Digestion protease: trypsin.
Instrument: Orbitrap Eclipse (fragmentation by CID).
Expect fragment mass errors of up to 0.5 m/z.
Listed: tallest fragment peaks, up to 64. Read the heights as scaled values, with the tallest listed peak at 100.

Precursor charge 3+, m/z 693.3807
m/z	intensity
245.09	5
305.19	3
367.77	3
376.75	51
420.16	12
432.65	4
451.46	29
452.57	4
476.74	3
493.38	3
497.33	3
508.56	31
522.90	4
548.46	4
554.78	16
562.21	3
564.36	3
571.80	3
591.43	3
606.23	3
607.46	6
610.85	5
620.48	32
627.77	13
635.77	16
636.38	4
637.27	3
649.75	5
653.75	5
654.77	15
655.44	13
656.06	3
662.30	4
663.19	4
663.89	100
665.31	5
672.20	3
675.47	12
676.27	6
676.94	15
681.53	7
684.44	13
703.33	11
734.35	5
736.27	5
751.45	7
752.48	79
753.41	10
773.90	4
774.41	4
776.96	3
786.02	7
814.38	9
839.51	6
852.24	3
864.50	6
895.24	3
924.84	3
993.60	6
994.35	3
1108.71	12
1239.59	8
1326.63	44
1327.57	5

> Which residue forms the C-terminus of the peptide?
Lysine, K.

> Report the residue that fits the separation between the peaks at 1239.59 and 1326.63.
The gap comes to 87.04. The residue that fits is serine (S), residue mass 87.03.

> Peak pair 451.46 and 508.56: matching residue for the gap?
Gap 57.10: glycine (G), residue mass 57.02.

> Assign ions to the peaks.
y(1)	451.46
y(2)	508.56
y(3)	655.44
y(4)	752.48
y(4)^2	376.75
y(5)	839.51
y(5)^2	420.16
b(3)	751.45
b(4)	864.50
b(5)	993.60
b(6)	1108.71
b(6)^2	554.78
b(7)	1239.59
b(7)^2	620.48
b(8)	1326.63
b(8)^2	663.89
b(10)^2	786.02
b(8)-H2O^2	654.77
b(9)-H2O^2	703.33
b(11)^2 or y(11)^2	814.38
y(1)+i	452.57
y(4)+i	753.41

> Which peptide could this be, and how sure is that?
(+304.21)-FWIIEDMSPFGK(+304.21)
Est. probability: 99%

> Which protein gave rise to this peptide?
Zinc finger protein castor homolog 1 (Casz1, Q9CWL2), residues 1403 to 1414.

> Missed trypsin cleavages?
Zero.